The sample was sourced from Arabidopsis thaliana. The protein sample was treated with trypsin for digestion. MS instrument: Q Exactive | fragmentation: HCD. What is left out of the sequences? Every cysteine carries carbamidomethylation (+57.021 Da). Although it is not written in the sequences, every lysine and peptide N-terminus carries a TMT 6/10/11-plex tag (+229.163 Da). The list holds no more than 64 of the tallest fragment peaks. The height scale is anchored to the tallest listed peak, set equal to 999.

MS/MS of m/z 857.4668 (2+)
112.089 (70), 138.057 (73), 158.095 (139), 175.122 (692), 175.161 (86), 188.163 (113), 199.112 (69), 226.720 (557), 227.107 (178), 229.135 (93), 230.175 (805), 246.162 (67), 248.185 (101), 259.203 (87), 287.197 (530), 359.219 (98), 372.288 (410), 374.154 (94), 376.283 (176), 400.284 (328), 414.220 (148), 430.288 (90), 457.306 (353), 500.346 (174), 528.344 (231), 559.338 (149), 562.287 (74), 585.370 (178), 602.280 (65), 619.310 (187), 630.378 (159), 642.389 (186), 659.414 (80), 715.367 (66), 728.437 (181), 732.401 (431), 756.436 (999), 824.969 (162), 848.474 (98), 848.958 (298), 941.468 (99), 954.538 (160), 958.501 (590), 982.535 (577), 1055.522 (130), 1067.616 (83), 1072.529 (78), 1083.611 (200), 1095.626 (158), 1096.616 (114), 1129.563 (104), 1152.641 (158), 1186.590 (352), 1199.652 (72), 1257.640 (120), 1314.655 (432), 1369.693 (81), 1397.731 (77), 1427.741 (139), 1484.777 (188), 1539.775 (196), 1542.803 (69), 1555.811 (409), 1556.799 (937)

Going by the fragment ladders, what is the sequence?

Precursor neutral mass is 1712.919 Da (m/z 857.4668, charge state 2+).

With water plus a proton (19.018) as the starting point, the y ladder from the C-terminus reads:
y1 175.122: +156.104 = R
y2 246.162: +71.040 = A
y? 562.287: +316.125 = a gap (could be C(+57.02) + R, in either order)
y? 619.310: +57.023 = G
y? 732.401: +113.091 = L/I
y? 958.501: +226.100 = a gap (could be E + P, in either order)
y? 1072.529: +114.028 = N
y? 1129.563: +57.034 = G
y? 1186.590: +57.027 = G
y? 1257.640: +71.050 = A
y? 1314.655: +57.015 = G
y? 1427.741: +113.086 = L/I
From the end of the y ladder to the whole peptide (MH+): 286.19 = G with the terminal +229.16

The b series goes from the N-terminus, and its starting value is a proton (1.007):
b1 287.197: +286.190 = G with the terminal +229.16
b2 400.284: +113.087 = L/I
b3 457.306: +57.022 = G
b4 528.344: +71.038 = A
b5 585.370: +57.026 = G
b6 642.389: +57.019 = G
b7 756.436: +114.047 = N
b9 982.535: +226.099 = a gap (could be E + P, in either order)
b10 1095.626: +113.091 = L/I
b11 1152.641: +57.015 = G
b13 1397.731: +245.090 = a gap (could be M + N, in either order)
Last b ion to whole peptide (MH+, less water): 298.18 = an open gap

Given the precursor mass, the b ion at 1397.731 and the y ion at 246.162 break bonds that are 71.04 apart: A

What the steps support is GLGAGGN[226.099]LG[245.090]AAR; they leave the rest open. Each L may be isoleucine.

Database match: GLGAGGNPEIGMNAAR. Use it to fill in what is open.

PE accounts for the 226.099 gap (calc. 226.095).
MN accounts for the 245.090 gap (calc. 245.083).
Calculated mass 1712.883 Da; observed 1712.919 Da.

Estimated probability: 0.99
Fragment ions: 756.436 b7 | 230.175 intact tag | 175.122 y1 | 958.501 y9 | 982.535 b9 | 287.197 b1 | 1314.655 y14 | 732.401 y7 | 372.288 a2 | 457.306 b3 | 1186.590 y12 | 400.284 b2 | 848.958 parent-17^2 | 528.344 b4 | 619.310 y6 | 642.389 b6 | 728.437 a7 | 227.107 internal-PE | 585.370 b5 | 500.346 a4 | 954.538 a9 | 1095.626 b10 | 1152.641 b11 | 414.220 y4-17 | 1427.741 y15 | 158.095 y1-17 | 1055.522 y10-17 | 1257.640 y13 | 1096.616 b10 isotope | 1129.563 y11 | 941.468 y9-17 | 374.154 internal-GMNA | 229.135 y2-17 | 259.203 a1 | 1067.616 a10 | 1072.529 y10 | 1397.731 b13 | 562.287 y5 | 112.089 imm(R-17) | 199.112 internal-PE-28 | 246.162 y2 | 715.367 y7-17 | 602.280 y6-17